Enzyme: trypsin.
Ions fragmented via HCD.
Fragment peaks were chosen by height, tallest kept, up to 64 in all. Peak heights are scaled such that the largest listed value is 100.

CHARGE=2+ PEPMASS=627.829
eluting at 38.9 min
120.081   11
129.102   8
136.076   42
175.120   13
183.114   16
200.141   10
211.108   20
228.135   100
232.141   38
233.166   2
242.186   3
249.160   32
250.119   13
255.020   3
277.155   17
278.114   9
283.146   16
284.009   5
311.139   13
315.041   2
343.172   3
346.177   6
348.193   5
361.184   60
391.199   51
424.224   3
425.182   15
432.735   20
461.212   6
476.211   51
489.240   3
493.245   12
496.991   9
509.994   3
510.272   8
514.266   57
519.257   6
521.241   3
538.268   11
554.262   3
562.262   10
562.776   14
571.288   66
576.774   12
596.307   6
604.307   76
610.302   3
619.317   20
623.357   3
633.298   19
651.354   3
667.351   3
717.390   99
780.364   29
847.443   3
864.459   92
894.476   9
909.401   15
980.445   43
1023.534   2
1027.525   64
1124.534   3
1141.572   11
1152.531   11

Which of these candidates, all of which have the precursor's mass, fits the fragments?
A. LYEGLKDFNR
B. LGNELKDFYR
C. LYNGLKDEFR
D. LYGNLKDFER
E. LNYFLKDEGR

E; LNYFLKDEGR. b and y ions matched to peaks: 4 for A, 3 for B, 7 for C, 4 for D and 17 for E.

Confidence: 99%
Matched peaks:
| m/z | ion |
|---|---|
| 228.14 | b2 |
| 717.39 | y6 |
| 864.46 | y7 |
| 604.31 | y5 |
| 571.29 | y9(2+) |
| 1027.53 | y8 |
| 361.18 | y3 |
| 514.27 | y8(2+) |
| 391.20 | b3 |
| 476.21 | y4 |
| 136.08 | immonium Y |
| 232.14 | y2 |
| 211.11 | b2-17 |
| 619.32 | precursor-17(2+) |
| 432.74 | y7(2+) |
| 283.15 | YF-28 internal |
| 425.18 | NYF internal |
| 562.78 | y9-17(2+) |
| 175.12 | y1 |
| 311.14 | YF internal |
| 250.12 | NY-28 internal |
| 538.27 | b4 |
| 1141.57 | y9 |
| 120.08 | immonium F |
| 200.14 | a2 |
| 278.11 | NY internal |
| 894.48 | b7 |
| 510.27 | a4 |
| 343.17 | y3-18 |
| 1124.53 | y9-17 |
| 521.24 | b4-17 |
| 623.36 | a5 |
| 424.22 | y7-17(2+) |
| 651.35 | b5 |
| 242.19 | LK internal |